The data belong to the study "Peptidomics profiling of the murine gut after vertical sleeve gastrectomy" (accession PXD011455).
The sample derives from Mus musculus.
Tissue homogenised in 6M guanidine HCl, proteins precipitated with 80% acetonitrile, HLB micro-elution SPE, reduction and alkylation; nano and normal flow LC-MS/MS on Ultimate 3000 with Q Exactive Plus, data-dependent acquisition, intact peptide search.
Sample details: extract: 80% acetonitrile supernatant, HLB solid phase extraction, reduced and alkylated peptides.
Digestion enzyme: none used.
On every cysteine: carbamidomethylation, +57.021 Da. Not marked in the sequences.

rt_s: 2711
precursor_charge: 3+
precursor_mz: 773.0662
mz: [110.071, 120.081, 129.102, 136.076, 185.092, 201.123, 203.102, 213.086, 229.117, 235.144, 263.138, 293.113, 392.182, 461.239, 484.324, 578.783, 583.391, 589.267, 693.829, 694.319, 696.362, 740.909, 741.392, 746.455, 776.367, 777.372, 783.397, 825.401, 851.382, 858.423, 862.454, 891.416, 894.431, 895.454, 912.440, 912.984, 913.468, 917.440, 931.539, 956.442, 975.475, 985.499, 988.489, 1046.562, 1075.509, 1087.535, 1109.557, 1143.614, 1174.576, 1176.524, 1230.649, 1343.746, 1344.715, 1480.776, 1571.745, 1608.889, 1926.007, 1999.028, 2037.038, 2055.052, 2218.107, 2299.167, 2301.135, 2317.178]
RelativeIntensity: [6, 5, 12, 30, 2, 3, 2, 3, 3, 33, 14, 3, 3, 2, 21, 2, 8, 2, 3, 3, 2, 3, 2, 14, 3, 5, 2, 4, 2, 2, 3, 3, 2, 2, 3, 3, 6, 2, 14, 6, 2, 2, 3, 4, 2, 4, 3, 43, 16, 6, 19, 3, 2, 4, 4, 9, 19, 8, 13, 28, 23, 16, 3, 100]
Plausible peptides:
1) VYETTDKHLSPDGQYVPRIV (confidence 0.99)
Mods: none | Elemental formula: C104H161N27O33 | Theoretical neutral mass: 2316.1750 Da | Mass error: +0.8 ppm | Matched intensity: 82% | Cleavages seen: 15 of 19 | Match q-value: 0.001 | Source protein: Anterior gradient protein 2 homolog (Agr2, O88312) | Residues: 110-129 | Species: Mus musculus | Neutral mass: 2316.177 Da | Stretches of unproven order: G13-Q14, P17-V20
Assignments:
* 2317.18 = prec
* 1143.61 = y10
* 235.14 = a2
* 136.08 = Y immonium
* 2055.05 = y18
* 2218.11 = y19
* 484.32 = y4
* 1230.65 = y11
* 1926.01 = y17
* 1174.58 = b10
* 931.54 = y8
* 263.14 = b2
* 746.46 = y6
* 2037.04 = y18-H2O
* 1608.89 = y14
* 583.39 = y5
* 110.07 = H immonium
* 956.44 = b8-H2O
* 777.37 = b14-H2O++
* 1087.54 = b9
* 1571.75 = b14
* 1480.78 = y13
* 1046.56 = y9
* 213.09 = internal PD
* 912.98 = y16++
* 392.18 = b3
* 293.11 = internal YE
* 740.91 = y13++
* 862.45 = y15++
* 1343.75 = y12
* 201.12 = internal LS
* 1109.56 = y19++
* 693.83 = b12++
* 203.10 = internal TT
* 578.78 = b10-H2O++
* 185.09 = internal SP
* 917.44 = b16++